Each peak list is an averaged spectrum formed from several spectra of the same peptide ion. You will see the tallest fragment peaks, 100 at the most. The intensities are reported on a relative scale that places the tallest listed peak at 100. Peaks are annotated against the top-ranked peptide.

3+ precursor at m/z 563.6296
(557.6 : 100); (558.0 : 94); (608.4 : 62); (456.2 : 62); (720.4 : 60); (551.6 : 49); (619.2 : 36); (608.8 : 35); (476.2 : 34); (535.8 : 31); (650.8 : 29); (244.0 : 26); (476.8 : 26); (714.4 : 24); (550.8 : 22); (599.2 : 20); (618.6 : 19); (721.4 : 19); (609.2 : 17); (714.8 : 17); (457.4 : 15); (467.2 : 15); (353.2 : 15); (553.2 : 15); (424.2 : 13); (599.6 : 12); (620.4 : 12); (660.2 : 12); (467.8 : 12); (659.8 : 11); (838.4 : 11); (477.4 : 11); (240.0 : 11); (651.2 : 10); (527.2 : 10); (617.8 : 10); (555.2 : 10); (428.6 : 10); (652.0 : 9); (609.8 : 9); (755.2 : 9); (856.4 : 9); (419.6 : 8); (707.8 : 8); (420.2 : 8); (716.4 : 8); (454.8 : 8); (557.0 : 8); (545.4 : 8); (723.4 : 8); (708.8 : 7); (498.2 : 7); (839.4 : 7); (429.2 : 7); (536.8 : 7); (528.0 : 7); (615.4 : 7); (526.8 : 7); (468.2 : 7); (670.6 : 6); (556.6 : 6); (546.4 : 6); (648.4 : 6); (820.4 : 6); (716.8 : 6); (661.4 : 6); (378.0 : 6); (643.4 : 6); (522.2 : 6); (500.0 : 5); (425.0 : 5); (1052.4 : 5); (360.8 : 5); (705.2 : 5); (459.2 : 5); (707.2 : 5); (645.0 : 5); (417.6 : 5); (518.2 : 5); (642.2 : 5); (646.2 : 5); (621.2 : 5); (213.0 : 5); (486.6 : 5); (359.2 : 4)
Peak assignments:
y2+ +PK	244.0
y3+ +D	359.2
y4+ +P	456.2
y5+ +Y	619.2
y6+ +T	720.4
y8++ +TL	467.8
y12++	660.2
y13++ +I	716.4
b6+	642.2
b7+ +L	755.2
b8+ +T	856.4
b8++	428.6
b10++ +LT	535.8
b11++ +Y	617.8
b13++ +PD	723.4
b2-H2O+	240.0
b3-H2O+	353.2
b4-H2O+	424.2
b5-H2O+	553.2
b8-H2O+	838.4
b9-H2O++	476.2
b11-H2O++	608.4
b13-H2O++	714.4
prec-H2O+++	557.6
y4+ 13C	457.4
y6+ 13C	721.4
Peptide: EQIAEALTLTYPDPK
Match confidence: 99%
Elemental formula: C76H121N17O26
Theoretical neutral mass: 1687.8669 Da
Order not fixed by the main ion series: E1-Q2, A4-A6, P14-K15

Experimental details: Taxon: Danio rerio. Fragmented using CID. Fragment masses are of low resolution, good to about 0.5 m/z.